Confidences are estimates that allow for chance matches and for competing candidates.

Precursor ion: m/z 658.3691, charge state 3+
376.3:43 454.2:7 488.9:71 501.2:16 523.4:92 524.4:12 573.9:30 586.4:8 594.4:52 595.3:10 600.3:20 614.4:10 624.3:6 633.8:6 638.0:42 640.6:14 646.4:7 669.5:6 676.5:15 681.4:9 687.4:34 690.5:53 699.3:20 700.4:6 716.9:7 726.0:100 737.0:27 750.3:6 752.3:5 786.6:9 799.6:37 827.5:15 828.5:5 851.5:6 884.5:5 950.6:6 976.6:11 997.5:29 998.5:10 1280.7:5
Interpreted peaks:
* 376.3 = y1
* 523.4 = y2
* 594.4 = y3
* 976.6 = y7
* 488.9 = y7++
* 573.9 = y9++
* 638.0 = y10++
* 687.4 = y11++
* 737.0 = y12++
* 786.6 = y13++
* 501.2 = b5
* 600.3 = b6
* 699.3 = b7
* 827.5 = b8
* 884.5 = b9
* 997.5 = b10
* 1280.7 = b13
* 640.6 = b13++
* 690.5 = b14++
* 726.0 = b15++
* 799.6 = b16++
* 676.5 = y4-NH3
* 716.9 = b15-H2O++
* 681.4 = b7-H2O or b14-H2O++
* 524.4 = y2 M+1
* 595.3 = y3 M+1
* 700.4 = b7 M+1
* 828.5 = b8 M+1
* 998.5 = b10 M+1
Candidate sequences:
#1 DQSAVVVQGLPEGVAFK(+229.16), 0.99
Mods: a TMT 6/10/11-plex tag on K17; Calculated monoisotopic mass: 1972.0832 Da; Precursor mass error: +1.1 ppm; Share of listed intensity explained: 92%; Taxon: Homo sapiens

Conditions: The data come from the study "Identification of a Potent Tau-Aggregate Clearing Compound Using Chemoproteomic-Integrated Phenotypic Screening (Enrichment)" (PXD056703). Source organism: Homo sapiens. Chemoproteomic target identification for a tau-aggregate clearing compound: SH-SY5Y cells were treated with photoaffinity/alkyne probe compounds with or without excess competitor compound, and probe-labelled proteins were enriched and quantified by TMT multiplexing. The study aims to find the protein targets (e.g. ER thioredoxin-domain proteins) that mediate tau aggregate clearance. Conditions of this sample: strain: SH-SY5Y; material: cell lysate; extract: streptavidin enrichment of probe-labelled proteins. Digest: trypsin. Spectra were recorded on Orbitrap Fusion Lumos using CID fragmentation. Expect fragment mass errors of up to 0.5 m/z.